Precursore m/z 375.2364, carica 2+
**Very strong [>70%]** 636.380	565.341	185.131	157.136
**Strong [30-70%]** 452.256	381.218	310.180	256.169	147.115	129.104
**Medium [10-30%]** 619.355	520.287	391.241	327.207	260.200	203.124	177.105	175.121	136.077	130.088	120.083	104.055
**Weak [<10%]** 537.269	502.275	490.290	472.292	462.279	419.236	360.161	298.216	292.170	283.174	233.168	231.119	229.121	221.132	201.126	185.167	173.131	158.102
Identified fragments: {"147.115": "y_1 +K", "310.180": "y_2 +Y", "381.218": "y_3 +A", "452.256": "y_4 +A", "565.341": "y_5 +L", "283.174": "y_5++", "636.380": "y_6 +A", "185.131": "b_2 +LA", "298.216": "b_3 +L", "129.104": "y_1-H2O", "130.088": "y_1-NH3", "292.170": "y_2-H2O", "619.355": "y_6-NH3", "157.136": "a_2", "256.169": "internal ALA", "327.207": "internal ALAA", "419.236": "internal LAAY", "136.077": "Imm-Y"}
Proposed peptides:
* LALAAYK [very high, 99%]
Modifications: none
Elemental formula: C36H60N8O9
Calculated mass: 748.4483 Da
Mass error: +13.2 ppm
Explained intensity: 75%
Backbone bonds with an ion: 6 of 6
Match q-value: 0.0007
Protein: D-alanine--D-alanine ligase (ddl, A0AAW9K9A8)
Taxon: Carnobacterium maltaromaticum
Neutral mass: 748.458 Da
Order not fixed by the main ion series: none

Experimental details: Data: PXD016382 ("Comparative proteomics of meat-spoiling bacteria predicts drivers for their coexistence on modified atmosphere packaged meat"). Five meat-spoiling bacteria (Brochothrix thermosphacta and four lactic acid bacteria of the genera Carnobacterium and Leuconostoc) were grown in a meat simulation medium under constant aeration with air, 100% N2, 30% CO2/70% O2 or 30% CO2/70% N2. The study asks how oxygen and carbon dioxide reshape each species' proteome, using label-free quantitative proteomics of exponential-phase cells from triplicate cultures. Sample conditions: material: bacterial cells; medium: meat simulation medium; time: exponential growth phase. Cleaved with trypsin. Run on Q Exactive HF-X, fragmented with HCD.